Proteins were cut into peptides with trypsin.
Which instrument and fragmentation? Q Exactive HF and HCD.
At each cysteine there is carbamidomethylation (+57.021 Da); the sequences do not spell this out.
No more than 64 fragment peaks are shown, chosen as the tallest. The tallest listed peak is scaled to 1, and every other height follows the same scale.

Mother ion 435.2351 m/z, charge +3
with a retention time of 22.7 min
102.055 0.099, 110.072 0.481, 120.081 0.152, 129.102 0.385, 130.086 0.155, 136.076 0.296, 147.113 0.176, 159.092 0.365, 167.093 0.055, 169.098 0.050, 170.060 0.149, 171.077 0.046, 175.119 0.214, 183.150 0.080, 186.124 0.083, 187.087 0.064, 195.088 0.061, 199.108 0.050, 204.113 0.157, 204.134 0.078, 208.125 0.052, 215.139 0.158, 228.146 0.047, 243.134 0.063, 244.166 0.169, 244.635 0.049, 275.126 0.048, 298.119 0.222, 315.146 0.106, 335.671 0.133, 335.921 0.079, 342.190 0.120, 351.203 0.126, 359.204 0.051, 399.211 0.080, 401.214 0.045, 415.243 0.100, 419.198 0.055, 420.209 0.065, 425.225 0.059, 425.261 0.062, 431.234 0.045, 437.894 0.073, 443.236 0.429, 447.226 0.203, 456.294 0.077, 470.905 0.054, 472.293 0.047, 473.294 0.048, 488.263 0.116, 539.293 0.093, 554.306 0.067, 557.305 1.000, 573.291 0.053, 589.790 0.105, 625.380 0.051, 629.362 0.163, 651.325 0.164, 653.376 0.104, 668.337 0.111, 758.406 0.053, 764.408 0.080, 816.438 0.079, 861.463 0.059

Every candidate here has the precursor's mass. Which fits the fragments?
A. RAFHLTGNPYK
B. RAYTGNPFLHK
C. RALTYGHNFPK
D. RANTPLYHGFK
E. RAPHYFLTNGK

Option D. b and y ions that find a matching peak: 2 for A, 2 for B, 3 for C, 13 for D and 4 for E.

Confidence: 98%
Matched peaks: 110.072 is immonium H | 120.081 is immonium F | 129.102 is y1-H2O | 130.086 is y1-NH3 | 136.076 is immonium Y | 147.113 is y1 | 228.146 is b2 | 244.635 is y4²⁺ | 342.190 is b3 | 351.203 is y3 | 415.243 is a4 | 425.225 is b4-H2O | 431.234 is y7²⁺ | 443.236 is b4 | 488.263 is y4 | 625.380 is a6 | 651.325 is y5 | 653.376 is b6 | 764.408 is y6 | 816.438 is b7 | 861.463 is y7